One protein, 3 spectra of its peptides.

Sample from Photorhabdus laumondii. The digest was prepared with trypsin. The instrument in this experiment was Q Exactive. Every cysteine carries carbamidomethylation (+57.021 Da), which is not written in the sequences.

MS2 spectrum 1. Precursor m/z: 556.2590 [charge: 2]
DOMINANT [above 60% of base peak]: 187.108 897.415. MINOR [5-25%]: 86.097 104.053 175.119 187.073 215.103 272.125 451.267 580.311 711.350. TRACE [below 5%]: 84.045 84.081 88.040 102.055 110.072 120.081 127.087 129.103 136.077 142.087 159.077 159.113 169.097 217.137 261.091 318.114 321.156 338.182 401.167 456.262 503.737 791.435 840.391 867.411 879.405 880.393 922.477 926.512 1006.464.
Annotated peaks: 175.119 (y1+ +R), 338.182 (y2+ +Y), 451.267 (y3+ +L), 580.311 (y4+ +E), 711.350 (y5+ +M), 840.391 (y6+ +E), 897.415 (y7+ +G), 215.103 (b2+ +DV), 272.125 (b3+ +G), 401.167 (b4+ +E), 321.156 (y2-NH3+), 879.405 (y7-H2O+), 880.393 (y7-NH3+), 88.040 (a1+), 187.108 (a2+), 159.077 (internal-GE-CO), 187.073 (internal-GE), 261.091 (internal-EM), 318.114 (internal-GEM), 84.045 (E-H2O immonium), 86.097 (L/I immonium), 102.055 (E immonium), 104.053 (M immonium), 136.077 (Y immonium)
Peptide matches:
1. DVGEMELYR: 99%

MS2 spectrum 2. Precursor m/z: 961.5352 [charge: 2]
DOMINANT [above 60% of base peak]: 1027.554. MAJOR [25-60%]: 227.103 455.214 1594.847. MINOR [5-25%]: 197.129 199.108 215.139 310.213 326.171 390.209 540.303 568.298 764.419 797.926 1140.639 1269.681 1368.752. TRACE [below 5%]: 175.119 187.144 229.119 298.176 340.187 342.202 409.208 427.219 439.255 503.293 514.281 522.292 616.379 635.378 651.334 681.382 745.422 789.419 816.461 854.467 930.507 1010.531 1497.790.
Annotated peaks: 175.119 (y1+ +R), 390.209 (y3+ +SQ), 503.293 (y4+ +L), 616.379 (y5+ +L), 745.422 (y6+ +E), 816.461 (y7+ +A), 930.507 (y8+ +N), 1027.554 (y9+ +P), 514.281 (y9++), 1140.639 (y10+ +L), 1269.681 (y11+ +E), 1368.752 (y12+ +V), 1497.790 (y13+ +E), 1594.847 (y14+ +P), 797.926 (y14++), 854.467 (y15++ +I), 215.139 (b2+ +LT), 1010.531 (y9-NH3+), 789.419 (y14-NH3++), 197.129 (b2-H2O+), 310.213 (b3-H2O+), 635.378 (b6-H2O+), 764.419 (b7-H2O+), 187.144 (a2+), 199.108 (internal-PE-CO), 227.103 (internal-PE), 229.119 (internal-EV), 326.171 (internal-PEV), 340.187 (internal-IPE), 342.202 (internal-VEL), 439.255 (internal-IPEV), 455.214 (internal-PEVE), 568.298 (internal-PEVEL)
Peptide matches:
1. LTIPEVELPNAELLSQR: 99%

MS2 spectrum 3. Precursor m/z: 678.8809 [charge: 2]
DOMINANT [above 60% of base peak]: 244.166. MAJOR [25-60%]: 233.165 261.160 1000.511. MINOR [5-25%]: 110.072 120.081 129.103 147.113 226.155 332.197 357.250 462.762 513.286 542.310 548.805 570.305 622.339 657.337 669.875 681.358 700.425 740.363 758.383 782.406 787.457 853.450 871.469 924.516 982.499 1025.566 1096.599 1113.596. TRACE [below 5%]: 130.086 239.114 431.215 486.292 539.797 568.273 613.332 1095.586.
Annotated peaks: 147.113 (y1+ +K), 244.166 (y2+ +P), 357.250 (y3+ +L), 486.292 (y4+ +E), 700.425 (y6+ +TI), 787.457 (y7+ +S), 924.516 (y8+ +H), 462.762 (y8++), 1025.566 (y9+ +T), 513.286 (y9++), 1096.599 (y10+ +A), 548.805 (y10++), 622.339 (y11++ +F), 261.160 (b2+ +LF), 332.197 (b3+ +A), 570.305 (b5+ +TH), 657.337 (b6+ +S), 758.383 (b7+ +T), 871.469 (b8+ +I), 1000.511 (b9+ +E), 1113.596 (b10+ +L), 129.103 (y1-H2O+), 130.086 (y1-NH3+), 226.155 (y2-H2O+), 539.797 (y10-H2O++), 613.332 (y11-H2O++), 853.450 (b8-H2O+), 982.499 (b9-H2O+), 1095.586 (b10-H2O+), 233.165 (a2+), 542.310 (a5+), 669.875 (precursor-H2O++), 239.114 (internal-TH), 431.215 (internal-STIE), 110.072 (H immonium), 120.081 (F immonium)
Peptide matches:
1. LFATHSTIELPK: 99%

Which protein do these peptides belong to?
ATP-dependent RNA helicase DeaD (deaD, A0A6L9JST2).

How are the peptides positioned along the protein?
LTIPEVELPNAELLSQR (367-383), DVGEMELYR (477-485), LFATHSTIELPK (519-530).

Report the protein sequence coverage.
6% coverage, from 38 of 639 residues.